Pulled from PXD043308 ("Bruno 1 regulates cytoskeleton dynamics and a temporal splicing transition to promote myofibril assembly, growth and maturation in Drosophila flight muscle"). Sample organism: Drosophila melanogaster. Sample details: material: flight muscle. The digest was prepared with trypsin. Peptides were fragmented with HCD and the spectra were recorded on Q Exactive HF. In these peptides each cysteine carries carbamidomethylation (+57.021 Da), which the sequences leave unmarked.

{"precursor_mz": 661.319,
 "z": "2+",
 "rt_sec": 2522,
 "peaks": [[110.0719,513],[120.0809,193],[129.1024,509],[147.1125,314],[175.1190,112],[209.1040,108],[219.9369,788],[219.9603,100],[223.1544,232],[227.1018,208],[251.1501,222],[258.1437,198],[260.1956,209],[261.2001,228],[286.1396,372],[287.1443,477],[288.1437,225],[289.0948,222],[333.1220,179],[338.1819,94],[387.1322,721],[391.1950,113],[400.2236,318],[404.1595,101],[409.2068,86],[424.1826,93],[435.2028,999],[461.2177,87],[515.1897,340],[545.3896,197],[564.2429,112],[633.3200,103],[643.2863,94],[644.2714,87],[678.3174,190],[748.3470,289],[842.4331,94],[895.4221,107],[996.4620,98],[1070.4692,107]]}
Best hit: EPVTFDQAAESK
How sure: very high
Formula: C57H88N14O22 | Monoisotopic mass: 1320.6198 Da | Share of listed intensity explained: 20% | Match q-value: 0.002 | Protein match: Short stop, isoform H (shot, A1Z9J3) | Position in protein: 4706-4717 | Organism: Drosophila melanogaster | Precursor neutral mass: 1320.623 Da | Order not fixed by the main ion series: E1-P2, Q7-S11
Ion assignments: imm(F) at 120.0809, y1-18 at 129.1024, y1 at 147.1125, b2 at 227.1018, b4-18 at 409.2068, y6 at 633.3200, y7 at 748.3470, y8 at 895.4221, y9 at 996.4620, b10-18 at 1070.4692